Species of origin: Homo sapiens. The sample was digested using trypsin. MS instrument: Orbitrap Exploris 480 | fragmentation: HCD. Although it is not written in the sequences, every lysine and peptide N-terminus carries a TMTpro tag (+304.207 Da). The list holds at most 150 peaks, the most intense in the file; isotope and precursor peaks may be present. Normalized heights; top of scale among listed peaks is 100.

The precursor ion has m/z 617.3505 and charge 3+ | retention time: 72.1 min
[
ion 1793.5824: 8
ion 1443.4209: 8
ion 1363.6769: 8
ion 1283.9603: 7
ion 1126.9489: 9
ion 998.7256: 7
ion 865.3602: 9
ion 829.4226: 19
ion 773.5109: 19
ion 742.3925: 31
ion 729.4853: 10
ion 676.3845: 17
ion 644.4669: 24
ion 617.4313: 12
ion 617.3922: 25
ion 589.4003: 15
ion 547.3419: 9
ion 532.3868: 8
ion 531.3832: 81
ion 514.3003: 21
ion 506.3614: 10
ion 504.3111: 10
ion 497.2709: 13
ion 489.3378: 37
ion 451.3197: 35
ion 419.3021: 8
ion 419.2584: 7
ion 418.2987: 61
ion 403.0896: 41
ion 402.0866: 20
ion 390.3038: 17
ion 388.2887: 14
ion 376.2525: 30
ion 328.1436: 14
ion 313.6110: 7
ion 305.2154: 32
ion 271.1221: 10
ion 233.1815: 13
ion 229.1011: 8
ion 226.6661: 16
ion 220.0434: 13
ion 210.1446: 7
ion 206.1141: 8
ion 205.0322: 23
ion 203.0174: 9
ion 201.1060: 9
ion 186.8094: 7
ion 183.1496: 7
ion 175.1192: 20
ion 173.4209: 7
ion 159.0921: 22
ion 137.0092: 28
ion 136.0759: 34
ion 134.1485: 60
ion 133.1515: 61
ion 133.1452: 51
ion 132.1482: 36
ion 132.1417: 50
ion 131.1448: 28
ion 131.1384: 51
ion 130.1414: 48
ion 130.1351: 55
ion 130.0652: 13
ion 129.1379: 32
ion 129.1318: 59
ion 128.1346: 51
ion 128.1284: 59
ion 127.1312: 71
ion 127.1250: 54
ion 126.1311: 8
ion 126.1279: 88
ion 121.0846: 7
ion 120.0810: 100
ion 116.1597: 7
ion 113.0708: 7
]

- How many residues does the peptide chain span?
  A total of 13 residues.

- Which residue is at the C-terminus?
  Arginine, symbol R.

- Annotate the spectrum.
  - 175.1192: y1 +R
- 514.3003: y4 +PLE
- 742.3925: y6 +PM
- 829.4226: y7 +S
- 418.2987: b1 +L
- 531.3832: b2 +L
- 644.4669: b3 +I
- 773.5109: b4 +E
- 497.2709: y4-NH3
- 390.3038: a1
- 201.1060: internal-PM-CO
- 229.1011: internal-PM
- 120.0810: imm(F)
- 305.2154: whole tag
- 126.1279: reporter
- 126.1311: reporter
- 127.1250: reporter
- 127.1312: reporter
- 128.1284: reporter
- 128.1346: reporter
- 129.1318: reporter
- 129.1379: reporter
- 130.1351: reporter
- 130.1414: reporter
- 131.1384: reporter
- 131.1448: reporter
- 132.1417: reporter
- 132.1482: reporter
- 133.1452: reporter
- 133.1515: reporter
- 134.1485: reporter
- 121.0846: imm(F) iso1
- 419.3021: b1 iso1
- 532.3868: b2 iso1

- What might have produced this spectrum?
  - LLIEFTSPMPLER: 0.99

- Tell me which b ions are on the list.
  b1, b2, b3 and b4.